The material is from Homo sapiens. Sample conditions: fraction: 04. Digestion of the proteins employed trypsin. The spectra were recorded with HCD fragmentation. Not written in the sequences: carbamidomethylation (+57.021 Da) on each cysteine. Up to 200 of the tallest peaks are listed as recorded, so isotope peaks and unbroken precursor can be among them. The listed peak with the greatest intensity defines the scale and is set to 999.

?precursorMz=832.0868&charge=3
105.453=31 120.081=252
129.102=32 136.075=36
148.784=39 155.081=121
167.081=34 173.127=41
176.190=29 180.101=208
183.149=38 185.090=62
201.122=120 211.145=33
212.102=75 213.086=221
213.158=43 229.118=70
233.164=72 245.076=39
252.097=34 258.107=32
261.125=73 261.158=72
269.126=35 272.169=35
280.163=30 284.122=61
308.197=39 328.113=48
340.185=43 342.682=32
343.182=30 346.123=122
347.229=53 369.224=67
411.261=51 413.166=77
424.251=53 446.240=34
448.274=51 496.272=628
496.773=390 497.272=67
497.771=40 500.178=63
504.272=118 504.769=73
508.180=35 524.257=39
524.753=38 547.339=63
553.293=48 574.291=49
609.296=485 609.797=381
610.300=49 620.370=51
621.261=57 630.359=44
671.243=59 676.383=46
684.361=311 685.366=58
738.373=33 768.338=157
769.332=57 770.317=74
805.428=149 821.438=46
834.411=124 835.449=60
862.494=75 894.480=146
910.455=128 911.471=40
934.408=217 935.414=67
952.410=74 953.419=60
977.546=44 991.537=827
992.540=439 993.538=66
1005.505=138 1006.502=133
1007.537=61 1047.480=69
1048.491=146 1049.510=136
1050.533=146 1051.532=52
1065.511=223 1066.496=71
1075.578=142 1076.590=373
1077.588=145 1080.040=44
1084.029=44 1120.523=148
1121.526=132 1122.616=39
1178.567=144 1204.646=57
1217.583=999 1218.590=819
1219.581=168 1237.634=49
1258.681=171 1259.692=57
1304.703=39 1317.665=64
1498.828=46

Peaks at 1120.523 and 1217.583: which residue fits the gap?
The spacing comes out at 97.060. That corresponds to proline (P), residue mass 97.053.

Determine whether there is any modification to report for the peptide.
No.

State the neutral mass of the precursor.
2493.239 Da, calculated as (m/z − 1.00728) × 3.

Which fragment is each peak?
120.081  F immonium
129.102  y1-H2O
233.164  a2
261.158  b2
284.122  PDA internal
347.229  y3
411.261  PSIL internal
413.166  PDAE internal
448.274  y4
508.180  FEAC internal
547.339  y5
609.296  y11++
609.797  y11++ 13C
610.300  y11++ 13C2
621.261  b5
671.243  PDAEEE internal
676.383  y6
768.338  b6
805.428  y7
934.408  b8-H2O
935.414  b8-H2O 13C
952.410  b8
953.419  b8 13C
1005.505  y9
1006.502  y9 13C
1047.480  b9-H2O
1065.511  b9
1120.523  y10
1121.526  y10 13C
1178.567  b10
1217.583  y11
1218.590  y11 13C

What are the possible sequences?
- IFEACFPSILVPDAEEEVTSLK [secure]

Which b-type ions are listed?
b2, b5, b6, b8, b9 and b10.

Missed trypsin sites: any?
No site was missed.

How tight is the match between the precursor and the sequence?
Theoretical m/z 832.0856; mass error +1.5 ppm.

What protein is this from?
Aftiphilin (AFTPH, Q6ULP2), residues 655 to 676.